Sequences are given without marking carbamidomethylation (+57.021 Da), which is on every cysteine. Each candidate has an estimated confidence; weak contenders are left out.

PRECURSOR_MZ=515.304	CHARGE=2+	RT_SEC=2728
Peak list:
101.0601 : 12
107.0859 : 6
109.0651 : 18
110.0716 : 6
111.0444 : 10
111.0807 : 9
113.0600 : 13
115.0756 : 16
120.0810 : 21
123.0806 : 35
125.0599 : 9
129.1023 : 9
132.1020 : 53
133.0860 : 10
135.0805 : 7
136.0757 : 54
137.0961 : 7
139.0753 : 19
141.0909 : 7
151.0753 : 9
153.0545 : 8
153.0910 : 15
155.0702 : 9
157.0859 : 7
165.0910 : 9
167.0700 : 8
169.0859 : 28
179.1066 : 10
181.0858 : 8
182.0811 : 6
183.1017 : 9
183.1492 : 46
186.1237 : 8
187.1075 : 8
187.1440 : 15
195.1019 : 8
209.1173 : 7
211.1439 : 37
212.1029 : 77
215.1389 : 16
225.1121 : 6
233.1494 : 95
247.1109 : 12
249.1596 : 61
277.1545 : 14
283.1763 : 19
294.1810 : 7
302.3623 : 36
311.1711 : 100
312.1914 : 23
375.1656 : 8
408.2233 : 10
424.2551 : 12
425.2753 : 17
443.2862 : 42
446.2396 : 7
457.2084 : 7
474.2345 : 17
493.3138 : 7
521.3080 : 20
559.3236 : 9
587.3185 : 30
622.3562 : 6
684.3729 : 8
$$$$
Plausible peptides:
1) IYPNVPITL	99%
Modified residues: none
Monoisotopic mass: 1028.5906 Da
Explained intensity: 48%
Backbone bonds with an ion: 5 of 8
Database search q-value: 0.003
Cleavage: one end was not made by the enzyme
Order not shown by the fragments: I1-Y2, P3-V5
Marked peaks:
| m/z | ion |
|---|---|
| 132.1020 | y1+ |
| 136.0757 | immonium Y |
| 215.1389 | y2-H2O+ |
| 233.1494 | y2+ |
| 249.1596 | a2+ |
| 277.1545 | b2+ |
| 294.1810 | PIT-H2O internal |
| 311.1711 | PNV internal |
| 312.1914 | PIT internal |
| 375.1656 | YPN internal |
| 408.2233 | PNVP internal |
| 424.2551 | NVPI internal |
| 425.2753 | y4-H2O+ |
| 443.2862 | y4+ |
| 474.2345 | YPNV internal |
| 521.3080 | PNVPI internal |
| 559.3236 | a5+ |
| 587.3185 | b5+ |
| 622.3562 | PNVPIT internal |
| 684.3729 | b6+ |

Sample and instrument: The origin of the sample is Legionella pneumophila. The proteins underwent trypsin digestion. Spectra were recorded on Q Exactive using HCD fragmentation.